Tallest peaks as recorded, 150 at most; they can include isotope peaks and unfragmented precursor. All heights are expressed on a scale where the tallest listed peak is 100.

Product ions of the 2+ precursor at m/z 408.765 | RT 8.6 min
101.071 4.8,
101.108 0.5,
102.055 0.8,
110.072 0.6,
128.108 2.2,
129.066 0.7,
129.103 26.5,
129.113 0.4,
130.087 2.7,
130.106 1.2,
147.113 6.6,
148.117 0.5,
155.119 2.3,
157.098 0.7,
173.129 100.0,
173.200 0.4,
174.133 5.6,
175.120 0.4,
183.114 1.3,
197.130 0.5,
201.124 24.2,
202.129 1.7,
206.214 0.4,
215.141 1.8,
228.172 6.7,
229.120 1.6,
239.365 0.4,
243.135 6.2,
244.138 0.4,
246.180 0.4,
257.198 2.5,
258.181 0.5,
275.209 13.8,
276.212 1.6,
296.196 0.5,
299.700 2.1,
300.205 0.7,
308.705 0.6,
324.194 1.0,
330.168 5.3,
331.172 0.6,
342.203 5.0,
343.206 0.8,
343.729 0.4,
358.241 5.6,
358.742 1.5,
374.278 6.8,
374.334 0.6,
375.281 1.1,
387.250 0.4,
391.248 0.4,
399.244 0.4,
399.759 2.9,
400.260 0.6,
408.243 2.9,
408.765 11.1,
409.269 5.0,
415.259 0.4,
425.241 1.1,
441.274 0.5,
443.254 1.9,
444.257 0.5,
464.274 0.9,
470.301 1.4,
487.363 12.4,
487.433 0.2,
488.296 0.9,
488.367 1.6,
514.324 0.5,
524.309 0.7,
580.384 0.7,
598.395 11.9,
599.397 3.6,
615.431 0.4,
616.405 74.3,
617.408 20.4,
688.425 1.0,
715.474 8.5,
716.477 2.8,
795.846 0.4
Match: TVELVKK (99%)
Mods: none
Molecular formula: C37H69N9O11
Calculated monoisotopic mass: 815.5117 Da
Explained intensity: 94%
Cleavages seen: 6 of 6
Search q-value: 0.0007
Source protein: Ribosome-recycling factor (frr, A0A1M6B384)
Order not shown by the fragments: none
Fragment annotation: 147.11 y_1; 275.21 y_2; 374.28 y_3; 487.36 y_4; 616.41 y_5; 308.71 y_5++; 715.47 y_6; 358.24 y_6++; 201.12 b_2; 330.17 b_3; 443.25 b_4; 129.10 y_1-H2O; 130.09 y_1-NH3; 257.20 y_2-H2O; 258.18 y_2-NH3; 598.40 y_5-H2O; 299.70 y_5-H2O++; 183.11 b_2-H2O; 425.24 b_4-H2O; 524.31 b_5-H2O; 173.13 a_2; 415.26 a_4; 399.76 parent-H2O++; 408.77 parent++; 215.14 internal EL-CO; 228.17 internal VK; 229.12 internal VE; 243.14 internal EL; 324.19 internal VEL-H2O; 342.20 internal VEL; 441.27 internal VELV; 470.30 internal ELVK; 101.11 imm(K); 102.06 imm(E); 130.11 y_1-H2O isotope; 148.12 y_1 isotope; 174.13 a_2 isotope; 202.13 b_2 isotope; 244.14 internal EL isotope; 276.21 y_2 isotope; 300.21 y_5-H2O++ isotope; 331.17 b_3 isotope; 343.21 internal VEL isotope; 358.74 y_6++ isotope; 375.28 y_3 isotope; 400.26 parent-H2O++ isotope; 409.27 parent++ isotope; 444.26 b_4 isotope; 488.37 y_4 isotope; 599.40 y_5-H2O isotope; 617.41 y_5 isotope; 716.48 y_6 isotope

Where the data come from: Sample source (organism): Desulfofundulus sp. TPOSR. Cell pellets sonicated in Tris-HCl, reduced (DTT), denatured (urea), alkylated (acrylamide), protein aggregation capture on magnetic beads, trypsin digestion, C8 cleanup; nanoLC C18 50 min gradient, Orbitrap Exploris 480 MS/MS, label-free quantification. Sample details: strain: TPOSR (DSM 110707); genome: GCF_011393055.1; material: cells; treatment: methanol (20 mM) as electron donor; time: mid-exponential phase. The protease used was trypsin. Peptides were fragmented with HCD and the spectra were recorded on Orbitrap Exploris 480.